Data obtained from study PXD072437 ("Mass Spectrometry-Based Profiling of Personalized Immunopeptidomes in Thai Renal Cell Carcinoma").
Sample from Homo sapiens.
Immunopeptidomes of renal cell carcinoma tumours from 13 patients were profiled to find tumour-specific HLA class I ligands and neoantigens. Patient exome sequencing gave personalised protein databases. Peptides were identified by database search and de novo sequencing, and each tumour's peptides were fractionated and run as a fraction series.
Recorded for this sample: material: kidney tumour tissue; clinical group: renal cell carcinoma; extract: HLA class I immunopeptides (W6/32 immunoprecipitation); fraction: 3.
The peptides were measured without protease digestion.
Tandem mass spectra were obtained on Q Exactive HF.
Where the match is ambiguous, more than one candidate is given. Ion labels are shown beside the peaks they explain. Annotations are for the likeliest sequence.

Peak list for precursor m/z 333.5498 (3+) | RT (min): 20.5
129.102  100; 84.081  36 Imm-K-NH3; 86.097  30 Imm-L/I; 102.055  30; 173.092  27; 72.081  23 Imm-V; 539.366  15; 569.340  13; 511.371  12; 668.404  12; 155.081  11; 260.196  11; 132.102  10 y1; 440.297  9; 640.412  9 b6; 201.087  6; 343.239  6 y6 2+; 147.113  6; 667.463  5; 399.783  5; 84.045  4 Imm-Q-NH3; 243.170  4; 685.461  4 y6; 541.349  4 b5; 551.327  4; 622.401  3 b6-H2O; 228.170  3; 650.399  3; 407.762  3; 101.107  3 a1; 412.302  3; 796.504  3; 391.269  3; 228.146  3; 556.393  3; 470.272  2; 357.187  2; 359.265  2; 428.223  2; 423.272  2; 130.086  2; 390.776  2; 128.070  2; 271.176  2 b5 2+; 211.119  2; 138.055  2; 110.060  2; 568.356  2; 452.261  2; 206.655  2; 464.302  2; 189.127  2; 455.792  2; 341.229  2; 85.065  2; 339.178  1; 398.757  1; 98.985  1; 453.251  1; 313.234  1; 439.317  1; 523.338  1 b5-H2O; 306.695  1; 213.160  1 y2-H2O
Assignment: KQGKVVQVI
How sure: 80%
Other contenders: AEARLVVKL - 10%
Different peptides fit this precursor.
Observed mass: 997.628 Da